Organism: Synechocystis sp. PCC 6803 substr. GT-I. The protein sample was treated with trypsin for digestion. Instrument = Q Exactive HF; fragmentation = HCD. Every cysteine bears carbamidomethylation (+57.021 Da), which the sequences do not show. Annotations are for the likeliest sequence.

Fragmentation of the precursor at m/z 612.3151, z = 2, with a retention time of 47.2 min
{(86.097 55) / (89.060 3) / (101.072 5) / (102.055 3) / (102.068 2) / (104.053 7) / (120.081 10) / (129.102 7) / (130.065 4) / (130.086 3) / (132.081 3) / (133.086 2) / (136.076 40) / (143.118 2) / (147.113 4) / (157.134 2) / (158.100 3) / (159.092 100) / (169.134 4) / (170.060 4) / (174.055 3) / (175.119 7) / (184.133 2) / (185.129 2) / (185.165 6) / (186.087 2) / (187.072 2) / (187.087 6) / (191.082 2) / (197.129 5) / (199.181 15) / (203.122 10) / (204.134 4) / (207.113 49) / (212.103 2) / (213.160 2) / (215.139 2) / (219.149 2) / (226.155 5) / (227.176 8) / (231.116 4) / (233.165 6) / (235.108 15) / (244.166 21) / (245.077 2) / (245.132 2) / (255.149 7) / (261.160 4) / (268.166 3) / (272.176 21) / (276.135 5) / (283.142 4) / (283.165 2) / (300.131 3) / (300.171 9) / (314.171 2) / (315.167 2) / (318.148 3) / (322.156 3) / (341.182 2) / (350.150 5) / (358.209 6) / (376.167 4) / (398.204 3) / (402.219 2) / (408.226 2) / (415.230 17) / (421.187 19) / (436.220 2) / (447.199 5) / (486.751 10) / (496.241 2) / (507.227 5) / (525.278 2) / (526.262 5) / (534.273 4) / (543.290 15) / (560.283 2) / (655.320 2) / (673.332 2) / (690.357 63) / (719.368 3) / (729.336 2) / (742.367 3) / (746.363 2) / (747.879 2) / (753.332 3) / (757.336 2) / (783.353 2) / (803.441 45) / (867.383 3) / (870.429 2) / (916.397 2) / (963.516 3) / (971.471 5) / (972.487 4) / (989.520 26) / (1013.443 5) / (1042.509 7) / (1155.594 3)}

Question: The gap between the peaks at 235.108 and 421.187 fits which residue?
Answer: Peak-to-peak difference 186.079; matches tryptophan (W), residue mass 186.079.

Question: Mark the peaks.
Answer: W immonium = 159.092, y6 = 690.357, L/I immonium = 86.097, a2 = 207.113, y7 = 803.441, Y immonium = 136.076, y8 = 989.520, int WL-CO = 272.176, y2 = 244.166, b3 = 421.187, y4 = 415.230, b2 = 235.108, y5 = 543.290, y8-NH3++ = 486.751, F immonium = 120.081, int WL = 300.171, y1-H2O = 129.102, int LF-CO = 233.165, y3 = 358.209, int YW = 350.150, int FQGN = 447.199, y5-NH3 = 526.262, int FQ = 276.135, y2-H2O = 226.155, Q immonium = 101.072, y1 = 147.113, int LF = 261.160, y8-NH3 = 972.487, b4 = 534.273, y4-NH3 = 398.204, int QGN = 300.131, y1-NH3 = 130.086, int YW-CO = 322.156, y3-NH3 = 341.182, y6-NH3 = 673.332, int QG = 186.087, int NP = 212.103

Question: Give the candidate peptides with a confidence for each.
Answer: AYWLFQGNPK (secure)

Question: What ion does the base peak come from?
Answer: The signal at m/z 159.092 corresponds to W immonium, namely the immonium ion of tryptophan.

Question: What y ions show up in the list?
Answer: y1, y2, y3, y4, y5, y6, y7 and y8.